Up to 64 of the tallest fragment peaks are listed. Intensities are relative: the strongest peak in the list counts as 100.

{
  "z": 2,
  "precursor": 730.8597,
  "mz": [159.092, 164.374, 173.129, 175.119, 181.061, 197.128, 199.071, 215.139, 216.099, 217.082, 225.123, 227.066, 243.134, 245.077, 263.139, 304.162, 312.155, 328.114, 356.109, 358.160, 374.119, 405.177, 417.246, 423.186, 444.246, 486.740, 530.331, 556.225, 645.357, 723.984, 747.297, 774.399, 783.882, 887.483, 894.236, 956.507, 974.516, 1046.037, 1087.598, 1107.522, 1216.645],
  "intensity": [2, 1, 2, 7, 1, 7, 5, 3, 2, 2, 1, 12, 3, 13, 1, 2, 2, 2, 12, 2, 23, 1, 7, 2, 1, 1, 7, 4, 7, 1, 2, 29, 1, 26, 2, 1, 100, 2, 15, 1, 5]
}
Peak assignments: 175.12 = y1; 304.16 = y2; 417.25 = y3; 530.33 = y4; 645.36 = y5; 774.40 = y6; 887.48 = y7; 444.25 = y7(2+); 974.52 = y8; 1087.60 = y9; 1216.65 = y10; 245.08 = b2; 374.12 = b3; 956.51 = y8-18; 227.07 = b2-18; 356.11 = b3-18; 556.23 = b5-18; 217.08 = a2; 215.14 = internal EI-28; 225.12 = internal EI-18; 243.13 = internal EI; 358.16 = internal DEI
Putative peptide: EDEISLEDLIER
Chance of being right: 99%
PTMs: none | Chemical formula: C61H101N15O26 | Theoretical neutral mass: 1459.7042 Da | Error: +0.4 ppm | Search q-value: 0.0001 | Stretches of unproven order: E1-D2

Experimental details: organism=Mus musculus. Digestion: trypsin. Measured on Q Exactive HF. Charge deconvolution was applied to those fragments whose charge was readable.